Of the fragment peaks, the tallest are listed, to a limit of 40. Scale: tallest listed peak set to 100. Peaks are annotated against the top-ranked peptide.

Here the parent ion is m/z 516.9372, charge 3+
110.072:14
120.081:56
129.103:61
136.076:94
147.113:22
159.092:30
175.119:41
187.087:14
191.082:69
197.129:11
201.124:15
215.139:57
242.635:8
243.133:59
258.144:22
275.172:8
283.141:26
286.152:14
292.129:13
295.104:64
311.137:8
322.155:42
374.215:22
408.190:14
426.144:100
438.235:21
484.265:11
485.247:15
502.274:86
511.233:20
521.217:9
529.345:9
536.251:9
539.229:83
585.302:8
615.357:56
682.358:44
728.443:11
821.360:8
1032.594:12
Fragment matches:
m/z 175.119: y1
m/z 374.215: y3
m/z 502.274: y4
m/z 615.357: y5
m/z 728.443: y6
m/z 295.104: b2
m/z 426.144: b3
m/z 539.229: b4
m/z 821.360: b7
m/z 286.152: y2-NH3
m/z 484.265: y4-H2O
m/z 485.247: y4-NH3
m/z 521.217: b4-H2O
m/z 511.233: a4
m/z 283.141: internal-PAN
m/z 110.072: immonium H
Best match: [Formyl]-HEMLPANLIQAQR
Confidence: high
Calculated monoisotopic mass: 1547.7878 Da
Precursor error: +1.2 ppm
Share of listed intensity explained: 45%
Backbone bonds with an ion: 8 of 12
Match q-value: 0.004
Source protein: 6-phosphogluconate dehydrogenase, decarboxylating (Pgd, Q9DCD0)
Residues: 435-447
Taxon: Mus musculus

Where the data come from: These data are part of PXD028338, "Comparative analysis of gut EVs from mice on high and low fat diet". Species sampled: Mus musculus. Small intestine cultured overnight in EV-depleted RPMI; EVs isolated from the conditioned medium by differential ultracentrifugation and sucrose cushion; FASP trypsin digestion; nano-LC C18 Orbitrap positive-mode data-dependent top-15 HCD MS/MS. Enzymatic digestion was performed using trypsin. Analysis was carried out on Q Exactive HF.